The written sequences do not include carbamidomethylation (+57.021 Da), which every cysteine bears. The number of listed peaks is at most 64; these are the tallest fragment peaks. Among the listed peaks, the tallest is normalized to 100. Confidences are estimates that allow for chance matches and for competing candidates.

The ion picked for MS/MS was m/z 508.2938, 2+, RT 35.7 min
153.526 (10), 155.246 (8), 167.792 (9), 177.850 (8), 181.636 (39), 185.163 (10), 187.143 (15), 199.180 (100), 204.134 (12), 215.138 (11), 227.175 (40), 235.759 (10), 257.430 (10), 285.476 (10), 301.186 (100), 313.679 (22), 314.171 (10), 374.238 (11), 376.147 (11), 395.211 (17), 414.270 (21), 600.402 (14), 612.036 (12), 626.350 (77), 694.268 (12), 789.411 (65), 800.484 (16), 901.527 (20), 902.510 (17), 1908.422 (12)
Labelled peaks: a(2) (199.180), y(3) (301.186), y(6) (626.350), y(7) (789.411), b(2) (227.175), y(6)++ (313.679), y(4) (414.270), y(7)++ (395.211), y(2) (204.134), YPD internal (376.147)
Best hit: ILYPDIPGK
Match confidence: confident, 99%
Calculated monoisotopic mass: 1014.5750 Da; Explained intensity: 64%; Cleavages seen: 5 of 8; Protein match: DUB-associated factor 1 (DUF1, Q99247); Neutral mass: 1014.573 Da

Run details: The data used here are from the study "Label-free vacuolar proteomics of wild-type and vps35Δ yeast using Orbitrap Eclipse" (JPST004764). Sample species: Saccharomyces cerevisiae. Recorded for this sample: strain: BY4741; material: isolated vacuoles; genotype: wild type; time: stationary phase. Proteolytic enzyme: trypsin. MS/MS on Orbitrap Eclipse, fragmentation by HCD.